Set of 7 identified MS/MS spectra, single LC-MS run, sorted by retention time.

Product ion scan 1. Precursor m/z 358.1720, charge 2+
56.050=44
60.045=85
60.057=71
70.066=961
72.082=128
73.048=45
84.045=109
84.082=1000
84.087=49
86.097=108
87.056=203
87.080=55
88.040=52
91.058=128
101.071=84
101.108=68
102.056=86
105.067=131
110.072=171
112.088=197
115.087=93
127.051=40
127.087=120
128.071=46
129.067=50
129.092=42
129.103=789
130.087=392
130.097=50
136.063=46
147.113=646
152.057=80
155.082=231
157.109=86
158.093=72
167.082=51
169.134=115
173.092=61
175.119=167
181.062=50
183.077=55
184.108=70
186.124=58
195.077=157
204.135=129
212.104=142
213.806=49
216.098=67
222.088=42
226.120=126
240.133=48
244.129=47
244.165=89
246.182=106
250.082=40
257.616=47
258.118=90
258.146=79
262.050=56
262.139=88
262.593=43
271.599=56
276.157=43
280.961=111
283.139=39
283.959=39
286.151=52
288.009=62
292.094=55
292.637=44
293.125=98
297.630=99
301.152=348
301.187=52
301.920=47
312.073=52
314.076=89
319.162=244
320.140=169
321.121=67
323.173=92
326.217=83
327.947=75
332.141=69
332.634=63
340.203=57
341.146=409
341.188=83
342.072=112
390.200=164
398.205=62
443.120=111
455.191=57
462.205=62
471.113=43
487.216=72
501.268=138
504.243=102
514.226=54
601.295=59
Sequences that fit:
* NPNAGDK [99%]
Formula: C28H46N10O12; Theoretical neutral mass: 714.3297 Da; Bond coverage: 6 of 6
Peak assignments: 70.066 is immonium P, 84.082 is immonium K-NH3, 87.056 is a1, 88.040 is immonium D, 101.108 is immonium K, 129.103 is y1-H2O, 130.087 is y1-NH3, 147.113 is y1, 184.108 is a2, 195.077 is b2-NH3, 212.104 is b2, 244.129 is y2-H2O, 262.139 is y2, 283.139 is int(PNA), 292.637 is y6-NH3^2+, 301.152 is y6^2+, 319.162 is y3, 390.200 is y4, 455.191 is int(PNAGD), 487.216 is y5-NH3, 504.243 is y5, 601.295 is y6

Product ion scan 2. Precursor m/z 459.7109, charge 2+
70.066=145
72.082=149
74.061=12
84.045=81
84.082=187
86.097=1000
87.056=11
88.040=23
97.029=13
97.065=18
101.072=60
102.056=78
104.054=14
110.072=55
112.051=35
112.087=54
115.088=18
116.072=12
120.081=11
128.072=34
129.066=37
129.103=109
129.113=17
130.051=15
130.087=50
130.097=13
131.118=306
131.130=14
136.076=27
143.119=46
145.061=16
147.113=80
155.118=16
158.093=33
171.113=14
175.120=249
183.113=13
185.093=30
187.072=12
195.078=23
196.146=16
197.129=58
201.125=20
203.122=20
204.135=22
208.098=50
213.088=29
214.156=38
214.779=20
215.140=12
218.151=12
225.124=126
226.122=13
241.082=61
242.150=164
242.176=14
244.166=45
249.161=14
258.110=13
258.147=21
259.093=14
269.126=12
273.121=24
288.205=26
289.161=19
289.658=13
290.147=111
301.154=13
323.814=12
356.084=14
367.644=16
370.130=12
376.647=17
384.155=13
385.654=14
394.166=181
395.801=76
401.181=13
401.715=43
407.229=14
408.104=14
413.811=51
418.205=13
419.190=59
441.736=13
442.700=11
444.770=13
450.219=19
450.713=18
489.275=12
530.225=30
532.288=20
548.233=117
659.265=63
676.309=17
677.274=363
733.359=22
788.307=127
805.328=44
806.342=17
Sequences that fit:
* LQEEEDR [99%]
Formula: C36H59N11O17; Theoretical neutral mass: 917.4090 Da; Bond coverage: 6 of 6
Peak assignments: 84.045 is immonium E-H2O, 86.097 is immonium L/I, 88.040 is immonium D, 101.072 is immonium Q, 102.056 is immonium E, 112.087 is immonium R-NH3, 129.113 is immonium R, 158.093 is y1-NH3, 175.120 is y1, 214.156 is a2, 225.124 is b2-NH3, 241.082 is int(EE-H2O), 242.150 is b2, 258.110 is int(QE), 259.093 is int(EE), 273.121 is y2-NH3, 290.147 is y2, 394.166 is y6-H2O^2+, 401.181 is y3-H2O, 419.190 is y3, 530.225 is y4-H2O, 548.233 is y4, 659.265 is y5-H2O, 677.274 is y5, 788.307 is y6-NH3, 805.328 is y6

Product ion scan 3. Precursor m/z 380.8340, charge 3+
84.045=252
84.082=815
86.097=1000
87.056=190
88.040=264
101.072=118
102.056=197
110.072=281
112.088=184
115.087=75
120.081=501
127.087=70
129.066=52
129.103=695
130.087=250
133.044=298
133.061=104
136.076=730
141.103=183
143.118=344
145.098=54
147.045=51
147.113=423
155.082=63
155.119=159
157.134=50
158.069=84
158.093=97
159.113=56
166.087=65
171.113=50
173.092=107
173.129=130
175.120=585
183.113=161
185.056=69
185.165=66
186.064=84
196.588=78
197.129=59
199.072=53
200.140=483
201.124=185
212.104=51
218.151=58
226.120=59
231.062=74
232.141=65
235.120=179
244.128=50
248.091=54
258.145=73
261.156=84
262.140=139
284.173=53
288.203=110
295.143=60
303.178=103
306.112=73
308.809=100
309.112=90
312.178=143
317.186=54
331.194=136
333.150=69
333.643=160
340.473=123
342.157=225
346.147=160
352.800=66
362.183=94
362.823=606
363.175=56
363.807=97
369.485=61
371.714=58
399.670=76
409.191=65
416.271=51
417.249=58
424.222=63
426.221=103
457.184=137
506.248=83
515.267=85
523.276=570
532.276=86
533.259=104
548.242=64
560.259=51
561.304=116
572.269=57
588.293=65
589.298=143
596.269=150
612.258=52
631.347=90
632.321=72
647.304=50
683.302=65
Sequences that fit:
* NIDDC[Carbamidomethyl]PNHR [99%]
Formula: C44H69N17O17S; Theoretical neutral mass: 1139.4778 Da; Bond coverage: 7 of 8
Peak assignments: 86.097 is immonium L/I, 87.056 is a1, 88.040 is immonium D, 110.072 is immonium H, 112.088 is immonium R-NH3, 133.044 is immonium C(cam), 158.093 is y1-NH3, 175.120 is y1, 200.140 is a2, 262.140 is y4^2+, 312.178 is y2, 333.643 is y5-NH3^2+, 342.157 is y5^2+, 399.670 is y6^2+, 409.191 is y3-NH3, 426.221 is y3, 457.184 is y7^2+, 506.248 is y4-NH3, 523.276 is y4, 683.302 is y5

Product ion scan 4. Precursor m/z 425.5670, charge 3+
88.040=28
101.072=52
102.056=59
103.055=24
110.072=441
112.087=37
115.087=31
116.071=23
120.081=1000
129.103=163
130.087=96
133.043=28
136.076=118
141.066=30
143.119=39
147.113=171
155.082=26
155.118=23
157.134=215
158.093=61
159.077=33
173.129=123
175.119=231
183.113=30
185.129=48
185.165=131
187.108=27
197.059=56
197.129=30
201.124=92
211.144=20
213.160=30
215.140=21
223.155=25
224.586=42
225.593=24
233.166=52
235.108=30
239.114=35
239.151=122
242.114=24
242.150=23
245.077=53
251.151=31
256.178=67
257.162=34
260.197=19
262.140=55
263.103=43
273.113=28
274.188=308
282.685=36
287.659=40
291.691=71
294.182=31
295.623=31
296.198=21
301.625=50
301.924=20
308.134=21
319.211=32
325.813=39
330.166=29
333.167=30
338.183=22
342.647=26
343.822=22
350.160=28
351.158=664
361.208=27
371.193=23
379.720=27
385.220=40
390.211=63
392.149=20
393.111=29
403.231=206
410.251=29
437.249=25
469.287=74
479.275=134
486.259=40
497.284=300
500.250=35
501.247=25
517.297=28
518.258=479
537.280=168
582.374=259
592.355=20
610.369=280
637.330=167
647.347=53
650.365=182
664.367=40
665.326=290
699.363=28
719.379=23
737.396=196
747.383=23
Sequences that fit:
* VRPGSLFDEVR [99%]
Formula: C56H91N17O17; Theoretical neutral mass: 1273.6779 Da; Bond coverage: 8 of 10
Peak assignments: 88.040 is immonium D, 102.056 is immonium E, 112.087 is immonium R-NH3, 120.081 is immonium F, 155.082 is int(PG), 158.093 is y1-NH3, 173.129 is int(SL-CO), 175.119 is y1, 183.113 is int(SL-H2O), 201.124 is int(SL), 235.108 is int(FD-CO), 239.151 is b2-NH3, 242.114 is int(PGS), 245.077 is int(DE), 256.178 is b2, 257.162 is y2-NH3, 263.103 is int(FD), 274.188 is y2, 333.167 is y5^2+, 385.220 is y3-H2O, 392.149 is int(FDE), 403.231 is y3, 410.251 is b4, 469.287 is a5, 479.275 is b5-H2O, 497.284 is b5, 500.250 is y4-H2O, 518.258 is y4, 582.374 is a6, 592.355 is b6-H2O, 610.369 is b6, 665.326 is y5

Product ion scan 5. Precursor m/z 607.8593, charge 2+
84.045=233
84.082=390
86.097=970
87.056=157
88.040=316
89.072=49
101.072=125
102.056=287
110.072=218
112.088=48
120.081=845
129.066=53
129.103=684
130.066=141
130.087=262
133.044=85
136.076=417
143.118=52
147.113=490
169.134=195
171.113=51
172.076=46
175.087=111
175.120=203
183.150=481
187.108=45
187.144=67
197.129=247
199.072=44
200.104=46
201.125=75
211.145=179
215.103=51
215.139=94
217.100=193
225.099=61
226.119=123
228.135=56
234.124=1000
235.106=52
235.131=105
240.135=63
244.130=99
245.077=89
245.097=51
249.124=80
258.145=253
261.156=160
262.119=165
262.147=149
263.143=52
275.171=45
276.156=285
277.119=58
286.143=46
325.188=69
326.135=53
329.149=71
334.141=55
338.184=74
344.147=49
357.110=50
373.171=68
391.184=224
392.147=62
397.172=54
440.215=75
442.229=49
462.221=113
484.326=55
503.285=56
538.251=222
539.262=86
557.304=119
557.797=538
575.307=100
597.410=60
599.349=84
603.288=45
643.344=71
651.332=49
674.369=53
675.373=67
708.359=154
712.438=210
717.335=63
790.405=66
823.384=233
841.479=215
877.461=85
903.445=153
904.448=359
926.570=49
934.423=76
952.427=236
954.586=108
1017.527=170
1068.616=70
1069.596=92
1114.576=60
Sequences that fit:
* RTLLIDELNK [99%]
Formula: C53H95N15O17; Theoretical neutral mass: 1213.7030 Da; Bond coverage: 6 of 9
Peak assignments: 84.045 is immonium E-H2O, 84.082 is immonium K-NH3, 86.097 is immonium L/I, 87.056 is immonium N, 88.040 is immonium D, 102.056 is immonium E, 112.088 is immonium R-NH3, 129.103 is y1-H2O, 130.087 is y1-NH3, 147.113 is y1, 244.130 is y2-NH3, 261.156 is y2, 484.326 is b4, 503.285 is y4, 597.410 is b5, 599.349 is precursor-NH3^2+, 712.438 is b6, 841.479 is b7, 1068.616 is b9
Looks chimeric with: NFEDVAFDEK, charge 2, m/z 607.27; its peaks: 262.119 is b2, 276.156 is y2, 391.184 is y3, 538.251 is y4, 708.359 is y6, 823.384 is y7, 952.427 is y8

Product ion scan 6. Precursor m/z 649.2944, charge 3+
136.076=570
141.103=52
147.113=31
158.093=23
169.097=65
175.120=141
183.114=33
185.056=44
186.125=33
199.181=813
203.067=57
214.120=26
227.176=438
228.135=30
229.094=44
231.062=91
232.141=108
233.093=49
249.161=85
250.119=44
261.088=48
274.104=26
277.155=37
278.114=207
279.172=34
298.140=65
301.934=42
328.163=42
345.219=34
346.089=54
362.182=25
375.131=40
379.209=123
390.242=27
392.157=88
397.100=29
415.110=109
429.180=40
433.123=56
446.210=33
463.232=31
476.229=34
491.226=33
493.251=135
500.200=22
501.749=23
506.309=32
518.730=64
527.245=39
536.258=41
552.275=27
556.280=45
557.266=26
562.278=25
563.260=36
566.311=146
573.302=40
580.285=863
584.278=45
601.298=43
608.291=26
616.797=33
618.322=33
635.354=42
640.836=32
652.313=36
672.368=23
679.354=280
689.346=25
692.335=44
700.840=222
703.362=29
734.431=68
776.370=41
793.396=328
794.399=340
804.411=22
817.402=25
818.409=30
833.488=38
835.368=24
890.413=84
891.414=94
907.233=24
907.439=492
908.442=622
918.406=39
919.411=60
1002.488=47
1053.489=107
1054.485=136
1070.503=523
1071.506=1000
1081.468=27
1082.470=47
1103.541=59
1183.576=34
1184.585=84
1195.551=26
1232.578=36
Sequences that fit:
* DDDSLPAETGQNHPFFR [90%]
Formula: C84H120N24O30; Theoretical neutral mass: 1944.8602 Da; Bond coverage: 12 of 16
Peak assignments: 158.093 is y1-NH3, 175.120 is y1, 203.067 is a2, 231.062 is b2, 346.089 is b3, 415.110 is b4-H2O, 433.123 is b4, 501.749 is y8^2+, 552.275 is y9^2+, 566.311 is y4, 608.291 is y10-NH3^2+, 616.797 is y10^2+, 652.313 is y11^2+, 692.335 is y12-NH3^2+, 700.840 is y12^2+, 703.362 is y5, 817.402 is y6, 1002.488 is y8, 1103.541 is y9, 1232.578 is y10
Looks chimeric with: LLYNNVSNFGR, charge 2, m/z 648.84; its peaks: 227.176 is b2, 232.141 is y2, 379.209 is y3, 390.242 is b3, 493.251 is y4, 580.285 is y5, 618.322 is b5, 679.354 is y6, 793.396 is y7, 907.439 is y8, 1070.503 is y9

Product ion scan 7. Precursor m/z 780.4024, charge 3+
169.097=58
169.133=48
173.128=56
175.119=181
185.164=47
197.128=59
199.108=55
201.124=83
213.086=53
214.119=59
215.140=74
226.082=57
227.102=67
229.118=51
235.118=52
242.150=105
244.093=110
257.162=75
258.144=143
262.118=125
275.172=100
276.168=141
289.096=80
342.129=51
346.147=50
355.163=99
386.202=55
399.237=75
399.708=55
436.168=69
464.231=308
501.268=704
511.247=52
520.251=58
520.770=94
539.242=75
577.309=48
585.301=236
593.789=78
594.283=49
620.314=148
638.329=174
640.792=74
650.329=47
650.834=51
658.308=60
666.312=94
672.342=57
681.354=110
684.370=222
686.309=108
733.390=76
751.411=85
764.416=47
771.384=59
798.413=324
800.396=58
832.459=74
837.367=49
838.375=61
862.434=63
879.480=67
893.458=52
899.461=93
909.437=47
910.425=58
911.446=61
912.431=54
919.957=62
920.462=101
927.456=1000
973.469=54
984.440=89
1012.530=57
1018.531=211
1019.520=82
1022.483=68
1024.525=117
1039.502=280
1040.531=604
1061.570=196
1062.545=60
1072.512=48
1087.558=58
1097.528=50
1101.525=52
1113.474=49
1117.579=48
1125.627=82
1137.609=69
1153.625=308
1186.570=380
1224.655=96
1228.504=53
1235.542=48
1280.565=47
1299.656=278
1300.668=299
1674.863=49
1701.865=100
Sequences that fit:
* RIEGEVNEILFC[Carbamidomethyl]QLHPEQK [99%]
Formula: C102H163N29O32S; Theoretical neutral mass: 2338.1740 Da; Bond coverage: 13 of 18
Peak assignments: 199.108 is int(PE-CO), 201.124 is int(EV-CO), 214.119 is int(VN), 226.082 is int(NE-H2O), 227.102 is int(PE), 229.118 is int(EV), 235.118 is int(HP), 242.150 is int(QL), 244.093 is int(NE), 257.162 is y2-H2O, 258.144 is y2-NH3, 275.172 is y2, 289.096 is int(C[Carbamidomethyl]Q), 355.163 is int(PEQ), 386.202 is y3-H2O, 399.237 is b3, 399.708 is b7^2+, 436.168 is int(FC[Carbamidomethyl]Q), 464.231 is b8^2+, 501.268 is y4, 511.247 is y8-H2O^2+, 520.251 is y8^2+, 520.770 is b9^2+, 539.242 is int(C[Carbamidomethyl]QLH), 577.309 is b10^2+, 585.301 is b5, 593.789 is y9^2+, 620.314 is y5-H2O, 638.329 is y5, 650.329 is y10^2+, 650.834 is y10^2+ M+1, 684.370 is b6, 751.411 is y6, 798.413 is b7, 862.434 is y7-NH3, 879.480 is y7, 899.461 is a8, 909.437 is b8-H2O, 910.425 is b8-NH3, 911.446 is b15-NH3^2+, 919.957 is b15^2+, 920.462 is b15^2+ M+1, 927.456 is b8, 1022.483 is y8-NH3, 1039.502 is y8, 1040.531 is b9, 1125.627 is a10, 1153.625 is b10, 1186.570 is y9, 1299.656 is y10, 1300.668 is y10 M+1, 1701.865 is b14

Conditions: The sample material stems from Homo sapiens. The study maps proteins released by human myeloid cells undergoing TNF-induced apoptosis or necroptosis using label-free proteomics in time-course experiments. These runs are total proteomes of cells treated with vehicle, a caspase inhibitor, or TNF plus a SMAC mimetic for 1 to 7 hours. Recorded for this sample: time: 7 h; method: label-free. Protease for the digest: trypsin. The data were collected using HCD fragmentation.